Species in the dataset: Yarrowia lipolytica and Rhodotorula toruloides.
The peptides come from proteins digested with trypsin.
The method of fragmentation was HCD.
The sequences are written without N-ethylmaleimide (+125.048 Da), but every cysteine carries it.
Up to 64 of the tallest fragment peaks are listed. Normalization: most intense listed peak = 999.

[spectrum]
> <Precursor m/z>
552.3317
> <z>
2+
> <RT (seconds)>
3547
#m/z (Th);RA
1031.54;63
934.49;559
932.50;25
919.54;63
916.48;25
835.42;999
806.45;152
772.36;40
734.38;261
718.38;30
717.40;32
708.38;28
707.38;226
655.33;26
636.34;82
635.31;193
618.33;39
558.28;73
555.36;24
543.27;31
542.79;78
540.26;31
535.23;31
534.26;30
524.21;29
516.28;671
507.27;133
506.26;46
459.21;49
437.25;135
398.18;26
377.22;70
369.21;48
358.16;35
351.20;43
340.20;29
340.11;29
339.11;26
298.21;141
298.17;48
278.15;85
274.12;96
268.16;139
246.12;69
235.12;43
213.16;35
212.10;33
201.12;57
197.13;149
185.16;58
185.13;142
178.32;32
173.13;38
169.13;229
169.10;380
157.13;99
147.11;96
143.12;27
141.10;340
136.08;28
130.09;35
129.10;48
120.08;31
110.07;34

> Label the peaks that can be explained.
340.20: y3 | 437.25: y4 | 636.34: y6 | 707.38: y7 | 806.45: y8 | 919.54: y9 | 185.13: b2 | 298.21: b3 | 157.13: a2 | 110.07: immonium H

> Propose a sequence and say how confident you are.
ALLVAAQPHLA (confidence 99%)

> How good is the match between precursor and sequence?
Error -0.9 ppm vs. calculated m/z 552.3322.